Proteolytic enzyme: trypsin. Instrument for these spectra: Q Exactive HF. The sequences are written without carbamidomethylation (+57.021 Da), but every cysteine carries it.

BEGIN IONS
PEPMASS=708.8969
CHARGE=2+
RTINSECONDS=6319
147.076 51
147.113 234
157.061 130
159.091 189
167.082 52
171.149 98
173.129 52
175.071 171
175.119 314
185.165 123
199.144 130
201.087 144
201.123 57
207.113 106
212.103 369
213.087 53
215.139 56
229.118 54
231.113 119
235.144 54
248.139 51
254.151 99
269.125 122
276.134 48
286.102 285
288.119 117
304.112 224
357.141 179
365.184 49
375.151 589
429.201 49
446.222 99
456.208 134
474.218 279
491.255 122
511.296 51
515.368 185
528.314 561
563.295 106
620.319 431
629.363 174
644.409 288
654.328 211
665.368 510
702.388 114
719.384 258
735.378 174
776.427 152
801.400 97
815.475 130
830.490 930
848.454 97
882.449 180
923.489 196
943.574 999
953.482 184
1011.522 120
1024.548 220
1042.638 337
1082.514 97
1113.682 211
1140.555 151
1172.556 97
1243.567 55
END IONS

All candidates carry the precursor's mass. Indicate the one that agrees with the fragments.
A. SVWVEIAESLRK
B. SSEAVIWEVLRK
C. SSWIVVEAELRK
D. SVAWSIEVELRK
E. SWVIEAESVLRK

Option: B; peptide: SSEAVIWEVLRK.

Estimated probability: 99%
Labelled peaks: 147.113 (y(1)); 515.368 (y(4)); 644.409 (y(5)); 830.490 (y(6)); 943.574 (y(7)); 1042.638 (y(8)); 1113.682 (y(9)); 175.071 (b(2)); 304.112 (b(3)); 375.151 (b(4)); 474.218 (b(5)); 157.061 (b(2)-H2O); 286.102 (b(3)-H2O); 357.141 (b(4)-H2O); 456.208 (b(5)-H2O); 147.076 (a(2)); 446.222 (a(5)); 201.087 (internal EA); 201.123 (internal EV-CO); 229.118 (internal EV); 288.119 (internal SEA); 159.091 (immonium W)